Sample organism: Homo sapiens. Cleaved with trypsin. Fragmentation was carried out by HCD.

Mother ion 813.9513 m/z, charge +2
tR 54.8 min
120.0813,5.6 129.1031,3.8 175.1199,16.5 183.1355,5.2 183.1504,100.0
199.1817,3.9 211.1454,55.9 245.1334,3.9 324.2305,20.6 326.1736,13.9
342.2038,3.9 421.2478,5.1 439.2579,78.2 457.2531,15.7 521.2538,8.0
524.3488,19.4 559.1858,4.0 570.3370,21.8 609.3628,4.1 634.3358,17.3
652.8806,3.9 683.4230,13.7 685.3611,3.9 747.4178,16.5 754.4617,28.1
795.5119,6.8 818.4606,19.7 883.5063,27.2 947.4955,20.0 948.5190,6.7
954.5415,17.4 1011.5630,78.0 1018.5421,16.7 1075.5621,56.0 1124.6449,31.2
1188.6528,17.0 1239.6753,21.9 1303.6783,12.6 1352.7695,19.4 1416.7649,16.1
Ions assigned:
- y1, 175.1199
- a2, 183.1504
- b2, 211.1454
- b3, 324.2305
- ILD internal, 342.2038
- b4-H2O, 421.2478
- b4, 439.2579
- y4-CH4SO, 457.2531
- y4, 521.2538
- y5-CH4SO, 570.3370
- b6, 609.3628
- y5, 634.3358
- y6-CH4SO, 683.4230
- y6, 747.4178
- y7-CH4SO, 754.4617
- y7, 818.4606
- y8-CH4SO, 883.5063
- y8, 947.4955
- y9-CH4SO, 954.5415
- y10-CH4SO, 1011.5630
- y9, 1018.5421
- y10, 1075.5621
- y11-CH4SO, 1124.6449
- y11, 1188.6528
- y12-CH4SO, 1239.6753
- y12, 1303.6783
- y13-CH4SO, 1352.7695
- y13, 1416.7649
Proposed peptide: PILDLGAEALIM[Oxidation]QAR
Reliability: very strong
Not ruled out: none
Modifications: oxidation on M12
Error: +4.3 ppm
Intensity explained: 90%
Bond coverage: 11 of 14
Measured neutral mass: 1625.888 Da